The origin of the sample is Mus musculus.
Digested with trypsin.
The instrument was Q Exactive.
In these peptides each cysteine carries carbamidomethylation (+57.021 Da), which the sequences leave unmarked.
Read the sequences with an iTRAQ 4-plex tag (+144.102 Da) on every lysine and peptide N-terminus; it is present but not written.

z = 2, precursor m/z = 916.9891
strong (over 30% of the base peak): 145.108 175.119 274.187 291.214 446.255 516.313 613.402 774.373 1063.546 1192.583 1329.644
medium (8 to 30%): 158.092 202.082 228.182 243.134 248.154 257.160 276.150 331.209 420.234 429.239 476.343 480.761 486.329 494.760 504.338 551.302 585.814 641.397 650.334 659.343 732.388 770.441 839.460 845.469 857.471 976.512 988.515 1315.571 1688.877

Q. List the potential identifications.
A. SKHESMISELEVR
Estimated confidence: high

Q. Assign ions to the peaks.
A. whole tag = 145.108, y1-NH3 = 158.092, y1 = 175.119, EL internal = 243.134, y2-NH3 = 257.160, y2 = 274.187, a2 = 476.343, b2-H2O = 486.329, b6++ = 494.760, b2 = 504.338, y4 = 516.313, b7++ = 551.302, b8-H2O++ = 585.814, a3 = 613.402, b3 = 641.397, b9-H2O++ = 650.334, b9++ = 659.343, y6 = 732.388, b4 = 770.441, b5-H2O = 839.460, y7 = 845.469, b5 = 857.471, y8 = 976.512, b6 = 988.515, y9 = 1063.546, y10 = 1192.583, y11 = 1329.644

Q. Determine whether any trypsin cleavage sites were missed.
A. Yes, 1: after K2.

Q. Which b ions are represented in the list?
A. b2, b3, b4, b5, b6, b7 and b9.

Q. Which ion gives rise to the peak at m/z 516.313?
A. The peak at m/z 516.313 is the ion y4, which here means the last 4 residues (LEVR), charge 1+.